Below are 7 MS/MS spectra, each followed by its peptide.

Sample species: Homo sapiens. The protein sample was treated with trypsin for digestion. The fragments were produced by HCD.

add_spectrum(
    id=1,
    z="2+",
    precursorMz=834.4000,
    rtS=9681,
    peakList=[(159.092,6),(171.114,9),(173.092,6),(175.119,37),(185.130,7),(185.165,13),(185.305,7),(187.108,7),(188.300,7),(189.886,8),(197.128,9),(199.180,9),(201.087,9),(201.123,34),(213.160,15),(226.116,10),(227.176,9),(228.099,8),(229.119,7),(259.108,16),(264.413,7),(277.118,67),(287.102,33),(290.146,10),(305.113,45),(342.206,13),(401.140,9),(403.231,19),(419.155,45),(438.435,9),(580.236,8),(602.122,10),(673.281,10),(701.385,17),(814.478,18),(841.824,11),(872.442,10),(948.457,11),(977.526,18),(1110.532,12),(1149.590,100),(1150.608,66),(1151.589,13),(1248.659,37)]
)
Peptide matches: {"(carb)-DFNVGDYIQAVLDR": 0.90}
Precursor error: -5.8 ppm
Matched intensity: 27%
Order not shown by the fragments: D1-N3, G5-Y7, I8-V11
Peak assignments:
175.119  y_1
290.146  y_2
403.231  y_3
814.478  y_7
1149.590  y_10
1248.659  y_11

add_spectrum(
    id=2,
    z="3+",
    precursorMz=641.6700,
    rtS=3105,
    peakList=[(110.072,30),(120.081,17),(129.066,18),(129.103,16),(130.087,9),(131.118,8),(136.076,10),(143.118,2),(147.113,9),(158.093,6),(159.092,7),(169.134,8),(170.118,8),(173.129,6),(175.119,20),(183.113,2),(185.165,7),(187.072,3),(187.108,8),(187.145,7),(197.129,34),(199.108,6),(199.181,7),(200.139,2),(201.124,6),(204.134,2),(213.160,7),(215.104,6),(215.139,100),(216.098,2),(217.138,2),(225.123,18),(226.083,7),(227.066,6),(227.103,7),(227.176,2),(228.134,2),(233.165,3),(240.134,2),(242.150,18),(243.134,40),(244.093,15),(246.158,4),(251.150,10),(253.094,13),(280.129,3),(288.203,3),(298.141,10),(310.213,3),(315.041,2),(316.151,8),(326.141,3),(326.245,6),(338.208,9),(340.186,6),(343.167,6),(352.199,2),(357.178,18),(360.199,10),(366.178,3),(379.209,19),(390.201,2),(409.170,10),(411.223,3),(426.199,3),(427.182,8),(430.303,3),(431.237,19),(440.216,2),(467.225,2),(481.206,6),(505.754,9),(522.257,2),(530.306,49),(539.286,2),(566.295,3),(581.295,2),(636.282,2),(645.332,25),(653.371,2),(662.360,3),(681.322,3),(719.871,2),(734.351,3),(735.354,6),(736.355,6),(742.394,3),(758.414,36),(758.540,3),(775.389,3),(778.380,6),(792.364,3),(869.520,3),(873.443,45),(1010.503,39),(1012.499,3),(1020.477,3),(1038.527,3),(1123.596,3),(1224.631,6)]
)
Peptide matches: {"EIIQDVTLHDLDVANAR via the M+1 peak": 0.90}
Matched intensity: 64%
Order not shown by the fragments: E1-I2, I3-Q4
Peak assignments:
110.072  imm H
158.093  y_1-NH3
173.129  internal-VT-CO
175.119  y_1
183.113  internal-VT-H2O
187.108  internal-DV-CO
199.181  internal-II-CO
201.124  internal-VT
215.104  internal-DV
215.139  a_2
216.098  internal-QD-CO
225.123  b_2-H2O
227.176  internal-II
242.150  internal-IQ
243.134  b_2
244.093  internal-QD
246.158  y_2
251.150  internal-LH
253.094  internal-HD
298.141  internal-DVT-H2O
316.151  internal-DVT
338.208  b_3-H2O
352.199  internal-TLH
357.178  internal-IQD
360.199  y_3
366.178  internal-LHD
431.237  y_4
467.225  internal-TLHD
481.206  internal-HDLD
505.754  y_9^2+
530.306  y_5
581.295  b_5-H2O
645.332  y_6
662.360  y_12^2+
719.871  y_13^2+
758.414  y_7
775.389  y_14-NH3^2+
873.443  y_8
1010.503  y_9
1123.596  y_10
1224.631  y_11

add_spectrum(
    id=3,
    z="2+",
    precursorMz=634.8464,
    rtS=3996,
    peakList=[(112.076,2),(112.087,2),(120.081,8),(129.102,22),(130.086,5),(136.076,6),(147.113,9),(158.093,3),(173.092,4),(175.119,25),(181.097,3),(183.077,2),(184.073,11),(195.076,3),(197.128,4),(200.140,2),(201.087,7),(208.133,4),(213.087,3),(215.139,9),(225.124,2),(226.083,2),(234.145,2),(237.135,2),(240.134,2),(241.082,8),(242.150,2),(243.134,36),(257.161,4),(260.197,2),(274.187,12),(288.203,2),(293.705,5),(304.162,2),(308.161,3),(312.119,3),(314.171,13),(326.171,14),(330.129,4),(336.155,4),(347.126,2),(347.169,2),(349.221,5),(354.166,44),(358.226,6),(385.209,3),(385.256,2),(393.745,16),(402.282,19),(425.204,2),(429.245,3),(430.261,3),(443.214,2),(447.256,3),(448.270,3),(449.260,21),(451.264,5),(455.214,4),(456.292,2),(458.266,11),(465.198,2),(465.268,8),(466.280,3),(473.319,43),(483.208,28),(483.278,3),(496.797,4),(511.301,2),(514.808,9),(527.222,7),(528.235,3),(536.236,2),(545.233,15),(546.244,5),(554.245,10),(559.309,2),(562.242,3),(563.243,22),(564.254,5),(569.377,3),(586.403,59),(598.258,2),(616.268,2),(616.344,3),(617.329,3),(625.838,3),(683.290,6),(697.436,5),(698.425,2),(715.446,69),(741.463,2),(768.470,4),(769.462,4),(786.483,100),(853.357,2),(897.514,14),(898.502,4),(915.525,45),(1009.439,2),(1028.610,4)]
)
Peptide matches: {"(pyro)-QELEAELAKVR": 0.99}
Precursor error: +0.8 ppm
Matched intensity: 76%
Order not shown by the fragments: Q1-E2
Peak assignments:
112.087  imm R-NH3
158.093  y_1-NH3
173.092  internal-EA-CO
175.119  y_1
183.077  internal-EA-H2O
200.140  internal-AK
201.087  internal-EA
213.087  a_2
215.139  internal-EL-CO
225.124  internal-EL-H2O
241.082  b_2
243.134  internal-EL
257.161  y_2-NH3
274.187  y_2
293.705  y_5^2+
312.119  internal-EAE-H2O
314.171  internal-LEA
326.171  a_3
330.129  internal-EAE
336.155  b_3-H2O
349.221  y_6-H2O^2+
354.166  b_3
358.226  y_6^2+
385.209  internal-AELA
385.256  y_3-NH3
393.745  y_7^2+
402.282  y_3
443.214  internal-ELEA
449.260  y_8-H2O^2+
455.214  a_4
456.292  y_4-NH3
458.266  y_8^2+
465.198  b_4-H2O
473.319  y_4
483.208  b_4
514.808  y_9^2+
536.236  b_5-H2O
554.245  b_5
569.377  y_5-NH3
586.403  y_5
625.838  precursor-H2O^2+
683.290  b_6
697.436  y_6-H2O
698.425  y_6-NH3
715.446  y_6
768.470  y_7-H2O
769.462  y_7-NH3
786.483  y_7
897.514  y_8-H2O
898.502  y_8-NH3
915.525  y_8
1028.610  y_9

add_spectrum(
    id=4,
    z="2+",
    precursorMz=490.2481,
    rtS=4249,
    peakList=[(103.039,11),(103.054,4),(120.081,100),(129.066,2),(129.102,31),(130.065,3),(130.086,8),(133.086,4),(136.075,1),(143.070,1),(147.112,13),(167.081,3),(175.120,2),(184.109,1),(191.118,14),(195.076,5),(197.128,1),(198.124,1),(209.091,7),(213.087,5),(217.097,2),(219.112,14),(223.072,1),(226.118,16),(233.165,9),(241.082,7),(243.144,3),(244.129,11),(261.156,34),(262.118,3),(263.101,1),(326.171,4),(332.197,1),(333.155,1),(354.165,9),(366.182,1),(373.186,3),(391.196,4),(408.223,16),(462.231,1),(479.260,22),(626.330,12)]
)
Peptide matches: {"(pyro)-QELFAFNK": 0.99}
Precursor error: +0.6 ppm
Matched intensity: 80%
Order not shown by the fragments: Q1-E2
Peak assignments:
120.081  imm F
129.102  y_1-H2O
130.086  y_1-NH3
147.112  y_1
191.118  internal-FA-CO
213.087  a_2
219.112  internal-FA
223.072  b_2-H2O
241.082  b_2
243.144  y_2-H2O
244.129  y_2-NH3
261.156  y_2
262.118  internal-FN
326.171  a_3
332.197  internal-LFA
333.155  internal-AFN
354.165  b_3
366.182  internal-FAF
391.196  y_3-NH3
408.223  y_3
462.231  y_4-NH3
479.260  y_4
626.330  y_5

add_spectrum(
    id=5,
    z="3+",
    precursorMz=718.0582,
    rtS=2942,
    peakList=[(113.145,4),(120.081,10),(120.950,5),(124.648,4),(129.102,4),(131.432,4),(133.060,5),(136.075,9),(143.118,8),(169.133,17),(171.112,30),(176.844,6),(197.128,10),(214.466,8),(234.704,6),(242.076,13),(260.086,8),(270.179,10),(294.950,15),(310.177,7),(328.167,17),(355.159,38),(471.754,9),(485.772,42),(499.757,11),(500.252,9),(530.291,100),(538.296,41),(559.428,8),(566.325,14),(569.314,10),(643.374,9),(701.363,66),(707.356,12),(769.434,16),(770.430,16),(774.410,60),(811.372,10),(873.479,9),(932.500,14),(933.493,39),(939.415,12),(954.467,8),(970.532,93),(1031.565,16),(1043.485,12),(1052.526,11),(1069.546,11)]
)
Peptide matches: {"VAAPN(deam)LSRMGAIPVMIPAQSK": 0.85, "other": 0.15}
Precursor error: -0.8 ppm
Matched intensity: 54%
Order not shown by the fragments: V1-A2, A3-G10, P17-K21
Peak assignments:
129.102  y_1-H2O
143.118  a_2
169.133  internal-PV-CO
171.112  b_2
197.128  internal-PV
328.167  internal-PVM
355.159  internal-AAPN(deam)
485.772  y_9^2+
499.757  b_10^2+
530.291  y_5
569.314  y_11-NH3^2+
643.374  y_6
774.410  y_7
873.479  y_8
970.532  y_9
1052.526  b_11-NH3
1069.546  b_11

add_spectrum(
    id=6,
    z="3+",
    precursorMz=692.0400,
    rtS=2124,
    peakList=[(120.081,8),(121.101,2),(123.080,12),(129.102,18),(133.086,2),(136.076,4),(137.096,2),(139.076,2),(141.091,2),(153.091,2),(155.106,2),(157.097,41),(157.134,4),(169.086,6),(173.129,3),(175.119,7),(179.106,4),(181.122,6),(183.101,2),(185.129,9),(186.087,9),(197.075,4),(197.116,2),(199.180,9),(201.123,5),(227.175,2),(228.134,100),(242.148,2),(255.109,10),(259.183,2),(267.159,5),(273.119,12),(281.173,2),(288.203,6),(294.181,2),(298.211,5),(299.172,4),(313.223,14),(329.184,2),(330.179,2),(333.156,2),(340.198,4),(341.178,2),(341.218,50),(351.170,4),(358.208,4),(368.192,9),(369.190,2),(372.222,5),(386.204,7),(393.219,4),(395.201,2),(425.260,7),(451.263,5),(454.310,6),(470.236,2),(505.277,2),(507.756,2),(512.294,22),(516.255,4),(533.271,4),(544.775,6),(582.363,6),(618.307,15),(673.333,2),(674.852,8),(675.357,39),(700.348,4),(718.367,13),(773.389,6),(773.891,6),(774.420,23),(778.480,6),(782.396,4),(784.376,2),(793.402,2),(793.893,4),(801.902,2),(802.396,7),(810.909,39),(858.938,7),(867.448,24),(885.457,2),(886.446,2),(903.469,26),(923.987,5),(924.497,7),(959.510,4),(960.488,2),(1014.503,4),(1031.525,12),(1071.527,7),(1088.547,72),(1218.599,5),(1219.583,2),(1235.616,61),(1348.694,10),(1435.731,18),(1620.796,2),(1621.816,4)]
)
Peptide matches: {"(carb)-LALIGQSLFGQEVYSHLR": 0.99}
Precursor error: -1.2 ppm
Matched intensity: 84%
Order not shown by the fragments: none
Peak assignments:
120.081  imm F
129.102  a_1
136.076  imm Y
157.097  b_1
157.134  internal-AL-CO
173.129  internal-SL-CO
175.119  y_1
185.129  internal-AL
186.087  internal-GQ
199.180  internal-LI-CO
201.123  internal-SL
227.175  internal-LI
228.134  b_2
255.109  internal-GQS-H2O
273.119  internal-GQS
288.203  y_2
298.211  internal-ALI
299.172  internal-IGQ
313.223  a_3
329.184  internal-QSL
333.156  internal-FGQ
341.218  b_3
386.204  internal-IGQS
425.260  y_3
507.756  y_8-NH3^2+
512.294  y_4
544.775  y_9^2+
618.307  y_10^2+
674.852  y_11^2+
675.357  y_5
718.367  y_12^2+
773.389  y_13-H2O^2+
773.891  y_13-NH3^2+
774.420  y_6
782.396  y_13^2+
801.902  y_14-H2O^2+
802.396  y_14-NH3^2+
810.909  y_14^2+
858.938  y_15-NH3^2+
867.448  y_15^2+
885.457  y_7-H2O
886.446  y_7-NH3
903.469  y_7
923.987  y_16^2+
924.497  y_16^2+ iso1
959.510  y_17^2+
1014.503  y_8-NH3
1031.525  y_8
1071.527  y_9-NH3
1088.547  y_9
1218.599  y_10-NH3
1235.616  y_10
1348.694  y_11
1435.731  y_12
1620.796  y_14

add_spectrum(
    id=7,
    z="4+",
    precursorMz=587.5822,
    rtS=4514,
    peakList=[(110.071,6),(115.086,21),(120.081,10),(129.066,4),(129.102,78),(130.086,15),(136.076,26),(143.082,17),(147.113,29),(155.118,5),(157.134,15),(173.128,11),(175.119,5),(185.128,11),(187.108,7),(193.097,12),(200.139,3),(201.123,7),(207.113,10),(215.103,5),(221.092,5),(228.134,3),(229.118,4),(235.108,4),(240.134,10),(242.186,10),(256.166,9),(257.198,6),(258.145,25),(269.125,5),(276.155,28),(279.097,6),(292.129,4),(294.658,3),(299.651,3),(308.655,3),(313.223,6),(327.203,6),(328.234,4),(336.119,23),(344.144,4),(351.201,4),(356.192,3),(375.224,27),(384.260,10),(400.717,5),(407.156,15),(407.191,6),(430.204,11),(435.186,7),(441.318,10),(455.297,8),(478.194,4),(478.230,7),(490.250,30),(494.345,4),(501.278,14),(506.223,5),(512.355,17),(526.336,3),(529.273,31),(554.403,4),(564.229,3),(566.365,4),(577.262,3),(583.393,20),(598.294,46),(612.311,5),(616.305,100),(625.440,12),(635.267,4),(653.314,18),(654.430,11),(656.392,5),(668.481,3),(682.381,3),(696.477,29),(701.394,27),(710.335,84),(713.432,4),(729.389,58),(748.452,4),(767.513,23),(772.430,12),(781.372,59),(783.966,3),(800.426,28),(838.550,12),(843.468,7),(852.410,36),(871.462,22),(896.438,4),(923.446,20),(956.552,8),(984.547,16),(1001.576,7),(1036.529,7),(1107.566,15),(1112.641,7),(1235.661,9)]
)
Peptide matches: {"ERSGVSLAALKKALAAAGYDVEK": 0.98}
Precursor error: +3.8 ppm
Matched intensity: 82%
Order not shown by the fragments: E1-G4
Peak assignments:
115.086  internal-AA-CO
129.066  internal-AG
129.102  y_1-H2O
130.086  y_1-NH3
136.076  imm Y
143.082  internal-AA
147.113  y_1
157.134  internal-LA-CO
173.128  internal-SL-CO
185.128  internal-LA
187.108  internal-VS
193.097  internal-GY-CO
200.139  internal-KA
201.123  internal-SL
215.103  internal-DV
221.092  internal-GY
229.118  internal-VE
242.186  internal-LK
256.166  internal-LAA
257.198  internal-KK
258.145  y_2-H2O
269.125  b_2-NH3
276.155  y_2
279.097  internal-YD
292.129  internal-AGY
299.651  b_6-H2O^2+
308.655  b_6^2+
313.223  internal-ALK
327.203  internal-ALAA
328.234  internal-KKA
336.119  internal-GYD
344.144  internal-DVE
356.192  b_7-H2O^2+
375.224  y_3
384.260  internal-AALK
400.717  b_8^2+
407.156  internal-AGYD
430.204  b_4
435.186  internal-GYDV
441.318  internal-ALKK
490.250  y_4
501.278  a_5
529.273  b_5
598.294  b_6-H2O
616.305  b_6
653.314  y_5
656.392  b_13^2+
682.381  y_13^2+
701.394  a_7
710.335  y_6
729.389  b_7
748.452  b_15^2+
772.430  a_8
781.372  y_7
783.966  b_16^2+
800.426  b_8
843.468  a_9
852.410  y_8
871.462  b_9
923.446  y_9
956.552  a_10
984.547  b_10
1036.529  y_10
1107.566  y_11
1112.641  b_11
1235.661  y_12